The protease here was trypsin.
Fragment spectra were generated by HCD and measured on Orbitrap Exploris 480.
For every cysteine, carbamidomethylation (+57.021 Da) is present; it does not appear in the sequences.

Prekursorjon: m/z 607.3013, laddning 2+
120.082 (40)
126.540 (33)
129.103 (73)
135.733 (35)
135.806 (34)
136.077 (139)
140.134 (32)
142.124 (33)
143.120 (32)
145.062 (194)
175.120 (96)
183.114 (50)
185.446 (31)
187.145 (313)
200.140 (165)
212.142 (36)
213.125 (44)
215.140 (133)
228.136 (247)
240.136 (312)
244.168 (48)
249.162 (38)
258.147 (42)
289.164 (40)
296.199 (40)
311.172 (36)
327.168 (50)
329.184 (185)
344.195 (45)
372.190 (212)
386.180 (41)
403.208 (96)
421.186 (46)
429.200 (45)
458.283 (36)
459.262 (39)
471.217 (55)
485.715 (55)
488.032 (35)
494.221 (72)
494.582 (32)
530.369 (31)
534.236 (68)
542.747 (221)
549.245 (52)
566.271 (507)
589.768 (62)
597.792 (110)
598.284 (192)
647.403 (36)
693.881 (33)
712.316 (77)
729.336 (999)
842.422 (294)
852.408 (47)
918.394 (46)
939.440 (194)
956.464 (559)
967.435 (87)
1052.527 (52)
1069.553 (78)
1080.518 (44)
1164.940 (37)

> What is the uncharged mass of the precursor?
Evaluating 2 × (m/z − 1.00728) gives 1212.588 Da.

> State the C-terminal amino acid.
R = arginine.

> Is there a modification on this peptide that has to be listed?
Yes - carbamylation on the N-terminus.

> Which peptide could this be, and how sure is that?
[Carbamyl]-TINLYYNNR
Reliability: fairly confident

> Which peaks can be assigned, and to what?
ion	m/z
y1	175.12
y2	289.16
y3	403.21
y4	566.27
y5	729.34
y6	842.42
y7	956.46
y8	1069.55
b1	145.06
b2	258.15
b3	372.19
y3-NH3	386.18
y4-NH3	549.25
y5-NH3	712.32
y7-NH3	939.44
y8-NH3	1052.53
b2-H2O	240.14
a3	344.20
int IN-CO	200.14
int IN	228.14
immonium Y	136.08

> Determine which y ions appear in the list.
y1, y2, y3, y4, y5, y6, y7 and y8.

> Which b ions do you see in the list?
b1, b2 and b3.

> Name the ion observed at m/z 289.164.
Ion y2 is the peak at m/z 289.164: the last 2 residues (NR), charge 1+.

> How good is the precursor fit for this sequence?
The calculated m/z comes out at 607.3016, for an error of -0.6 ppm.